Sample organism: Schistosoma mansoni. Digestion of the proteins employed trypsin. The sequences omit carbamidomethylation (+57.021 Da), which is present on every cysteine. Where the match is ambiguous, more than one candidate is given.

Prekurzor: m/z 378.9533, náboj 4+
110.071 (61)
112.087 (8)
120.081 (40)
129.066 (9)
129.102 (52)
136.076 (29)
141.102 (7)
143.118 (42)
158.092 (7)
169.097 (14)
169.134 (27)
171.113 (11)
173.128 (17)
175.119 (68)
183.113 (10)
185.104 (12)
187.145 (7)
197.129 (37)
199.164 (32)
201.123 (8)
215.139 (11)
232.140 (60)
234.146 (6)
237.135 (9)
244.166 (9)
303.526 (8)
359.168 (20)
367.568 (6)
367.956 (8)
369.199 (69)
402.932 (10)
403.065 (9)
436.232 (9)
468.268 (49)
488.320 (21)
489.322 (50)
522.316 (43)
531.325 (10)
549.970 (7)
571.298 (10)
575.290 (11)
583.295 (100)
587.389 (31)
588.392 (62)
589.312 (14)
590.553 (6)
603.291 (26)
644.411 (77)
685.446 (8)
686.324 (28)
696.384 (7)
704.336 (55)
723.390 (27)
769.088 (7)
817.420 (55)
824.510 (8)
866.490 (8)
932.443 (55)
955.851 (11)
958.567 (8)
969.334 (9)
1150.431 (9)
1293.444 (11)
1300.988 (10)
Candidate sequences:
1. LDSRPFTIDVHGR	very strong
Theoretical neutral mass: 1511.7845 Da
Precursor mass error: -0.3 ppm
Share of listed intensity explained: 36%
Bonds covered: 6 of 12
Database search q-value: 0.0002
Organism: Schistosoma mansoni
Observed mass: 1511.784 Da
Fragment ions:
583.295	y5
369.199	y3
175.119	y1
110.071	immonium H
232.140	y2
817.420	b7
468.268	y4
120.081	immonium F
359.168	int. DSR
185.104	y3++
201.123	a2
112.087	immonium R-NH3
696.384	y6
158.092	y1-NH3